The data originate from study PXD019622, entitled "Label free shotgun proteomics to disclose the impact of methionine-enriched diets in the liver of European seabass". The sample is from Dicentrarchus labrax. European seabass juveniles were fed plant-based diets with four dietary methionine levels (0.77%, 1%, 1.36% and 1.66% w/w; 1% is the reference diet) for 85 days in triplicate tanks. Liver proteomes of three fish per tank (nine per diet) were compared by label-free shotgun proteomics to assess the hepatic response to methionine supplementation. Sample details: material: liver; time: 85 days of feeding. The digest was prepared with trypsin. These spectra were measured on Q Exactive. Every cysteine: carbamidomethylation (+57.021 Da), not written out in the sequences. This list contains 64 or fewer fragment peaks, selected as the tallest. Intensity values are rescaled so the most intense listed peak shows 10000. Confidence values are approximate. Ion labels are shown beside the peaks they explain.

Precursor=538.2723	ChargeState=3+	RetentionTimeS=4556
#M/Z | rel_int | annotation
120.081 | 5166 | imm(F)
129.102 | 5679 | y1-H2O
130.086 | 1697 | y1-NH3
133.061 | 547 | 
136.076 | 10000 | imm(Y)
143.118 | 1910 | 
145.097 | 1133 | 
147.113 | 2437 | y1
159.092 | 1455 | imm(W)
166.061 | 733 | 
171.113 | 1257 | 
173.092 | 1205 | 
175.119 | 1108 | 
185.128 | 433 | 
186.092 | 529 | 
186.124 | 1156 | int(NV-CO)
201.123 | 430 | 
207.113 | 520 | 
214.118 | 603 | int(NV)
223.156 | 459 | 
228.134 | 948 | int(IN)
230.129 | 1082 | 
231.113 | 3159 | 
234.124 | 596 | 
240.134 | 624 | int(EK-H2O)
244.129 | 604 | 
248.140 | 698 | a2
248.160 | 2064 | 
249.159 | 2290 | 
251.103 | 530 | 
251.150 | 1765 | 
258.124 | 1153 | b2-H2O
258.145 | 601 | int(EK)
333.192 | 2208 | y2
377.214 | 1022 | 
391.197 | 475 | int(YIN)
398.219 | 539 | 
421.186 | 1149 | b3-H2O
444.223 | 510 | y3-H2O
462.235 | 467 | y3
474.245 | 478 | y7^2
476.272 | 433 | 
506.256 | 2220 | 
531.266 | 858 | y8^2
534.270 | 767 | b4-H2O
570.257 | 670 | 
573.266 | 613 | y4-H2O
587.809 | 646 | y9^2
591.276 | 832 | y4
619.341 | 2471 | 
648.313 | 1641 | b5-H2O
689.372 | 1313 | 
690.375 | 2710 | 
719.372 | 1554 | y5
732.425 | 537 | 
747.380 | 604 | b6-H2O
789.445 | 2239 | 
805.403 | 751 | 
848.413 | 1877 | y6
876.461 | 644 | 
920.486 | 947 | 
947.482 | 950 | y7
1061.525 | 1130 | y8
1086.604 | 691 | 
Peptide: QFYINVEKEEWK
Match confidence: 99%
Other contenders: none in contention
Modified residues: none
Calculated mass: 1611.7933 Da
Precursor mass error: +1.1 ppm
Intensity explained: 55%
Bonds covered: 9 of 11
From protein: RNA helicase (LOC127349463, A0A8C4EDY4)